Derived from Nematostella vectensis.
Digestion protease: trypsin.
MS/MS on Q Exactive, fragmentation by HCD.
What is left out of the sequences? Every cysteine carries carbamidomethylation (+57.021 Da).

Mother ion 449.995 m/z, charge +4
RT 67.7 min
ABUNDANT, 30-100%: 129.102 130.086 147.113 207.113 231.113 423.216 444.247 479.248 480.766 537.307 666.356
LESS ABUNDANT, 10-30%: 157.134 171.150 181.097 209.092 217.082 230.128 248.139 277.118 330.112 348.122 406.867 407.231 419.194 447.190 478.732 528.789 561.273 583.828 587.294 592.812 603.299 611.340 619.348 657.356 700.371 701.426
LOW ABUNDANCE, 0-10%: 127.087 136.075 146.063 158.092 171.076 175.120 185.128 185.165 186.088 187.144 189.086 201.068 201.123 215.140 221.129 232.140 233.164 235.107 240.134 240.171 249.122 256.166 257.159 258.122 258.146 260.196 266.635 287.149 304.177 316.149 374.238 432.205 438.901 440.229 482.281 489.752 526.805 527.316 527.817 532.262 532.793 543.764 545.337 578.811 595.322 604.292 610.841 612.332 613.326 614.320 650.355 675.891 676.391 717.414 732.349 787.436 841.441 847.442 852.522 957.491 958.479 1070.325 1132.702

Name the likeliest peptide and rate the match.
MSEVIANAEIKDVHIK (prob. 99%)

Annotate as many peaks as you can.
129.102: y1-H2O, 130.086: y1-NH3, 147.113: y1, 201.068: b2-H2O, 260.196: y2, 330.112: b3-H2O, 348.122: b3, 419.194: a4, 447.190: b4, 482.281: y8-H2O^2, 526.805: y9^2, 583.828: y10^2, 610.841: y11-NH3^2, 611.340: y5, 619.348: y11^2, 675.891: y12^2, 676.391: y12^2+i, 852.522: y7

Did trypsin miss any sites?
Yes: after K11 (1 in all).

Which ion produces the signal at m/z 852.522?
m/z 852.522 is due to y7, that is, the last 7 residues (IKDVHIK), charge 1+.

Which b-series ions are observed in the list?
b3 and b4.

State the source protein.
EF-hand domain-containing protein (NEMVEDRAFT_v1g247152, A7SSK5), residues 34 to 49.